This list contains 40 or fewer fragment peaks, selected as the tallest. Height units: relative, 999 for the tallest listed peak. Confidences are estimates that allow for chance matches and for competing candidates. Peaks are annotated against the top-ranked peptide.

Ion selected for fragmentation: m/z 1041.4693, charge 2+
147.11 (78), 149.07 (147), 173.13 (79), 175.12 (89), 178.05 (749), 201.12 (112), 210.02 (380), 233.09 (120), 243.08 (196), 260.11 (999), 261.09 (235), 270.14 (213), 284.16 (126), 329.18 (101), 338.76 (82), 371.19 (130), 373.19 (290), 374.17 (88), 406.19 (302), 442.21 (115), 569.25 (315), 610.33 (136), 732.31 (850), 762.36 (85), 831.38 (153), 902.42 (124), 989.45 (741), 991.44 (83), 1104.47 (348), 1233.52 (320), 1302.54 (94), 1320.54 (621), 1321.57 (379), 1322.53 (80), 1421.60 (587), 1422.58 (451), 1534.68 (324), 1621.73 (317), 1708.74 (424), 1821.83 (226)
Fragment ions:
173.13: internal LS-CO
175.12: y1
201.12: internal LS
233.09: a2
243.08: b2-H2O
261.09: b2
374.17: b3
406.19: y3
569.25: y4
732.31: y5
762.36: b7
831.38: y6
902.42: y7
989.45: y8
1104.47: y9
1233.52: y10
1302.54: y11-H2O
1320.54: y11
1421.60: y12
1534.68: y13
1621.73: y14
1708.74: y15
1821.83: y16
Ranking:
  MELSSLTSEDSAVYYC(cam)AR | fairly confident
Modified residues: carbamidomethylation on C16
Chemical formula: C87H136N22O33S2
Theoretical neutral mass: 2080.9082 Da
Mass error: +7.6 ppm
Explained intensity: 60%
Bonds covered: 15 of 17
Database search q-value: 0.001
Precursor neutral mass: 2080.924 Da
Order not shown by the fragments: M1-E2, C16-A17

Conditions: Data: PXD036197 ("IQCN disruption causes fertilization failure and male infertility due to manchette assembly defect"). Origin (species): Mus musculus. The sample: strain: C57BL/6J; material: testis; time: 8 weeks of age; extract: calmodulin immunoprecipitation eluate. Proteins were subjected to digestion with trypsin. Source instrument: Q Exactive HF. Processing: isotope clusters collapsed and converted to charge 1; other peaks left as measured.